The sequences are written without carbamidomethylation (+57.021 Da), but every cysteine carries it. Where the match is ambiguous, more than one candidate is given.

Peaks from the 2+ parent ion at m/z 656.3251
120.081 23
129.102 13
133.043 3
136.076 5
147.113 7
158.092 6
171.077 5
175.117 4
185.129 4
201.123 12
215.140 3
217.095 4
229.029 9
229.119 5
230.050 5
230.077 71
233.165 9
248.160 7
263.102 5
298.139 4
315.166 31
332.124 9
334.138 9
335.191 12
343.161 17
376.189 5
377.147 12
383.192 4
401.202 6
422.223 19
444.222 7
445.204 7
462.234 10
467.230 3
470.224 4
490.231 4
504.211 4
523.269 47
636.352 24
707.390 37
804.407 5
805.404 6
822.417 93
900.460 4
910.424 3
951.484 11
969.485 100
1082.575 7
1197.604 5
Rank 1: GGDLFDAITSSTK
Confidence: confident, 99%
Alternative assignments: -
Modified residues: none; Calculated mass: 1310.6354 Da; Error: +0.2 ppm; Species: Homo sapiens; Precursor neutral mass: 1310.636 Da; Residues whose order the peaks leave open: none
Peaks accounted for: 120.081 (immonium F), 129.102 (y1-H2O), 147.113 (y1), 185.129 (int. AI), 201.123 (int. DL-CO), 215.140 (int. IT), 229.119 (int. DL), 230.077 (b3), 248.160 (y2), 263.102 (int. FD), 315.166 (a4), 334.138 (int. FDA), 335.191 (y3), 343.161 (b4), 376.189 (int. DLF), 401.202 (int. DAIT), 422.223 (y4), 462.234 (a5), 490.231 (b5), 523.269 (y5), 636.352 (y6), 707.390 (y7), 804.407 (y8-H2O), 822.417 (y8), 951.484 (y9-H2O), 969.485 (y9), 1082.575 (y10), 1197.604 (y11)

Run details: The biological material was derived from Homo sapiens. Conditions of this sample: material: frontal cortex; clinical group: Alzheimer's disease. Digestion of the proteins employed trypsin. The spectra come from Orbitrap Eclipse, and fragmentation was by HCD.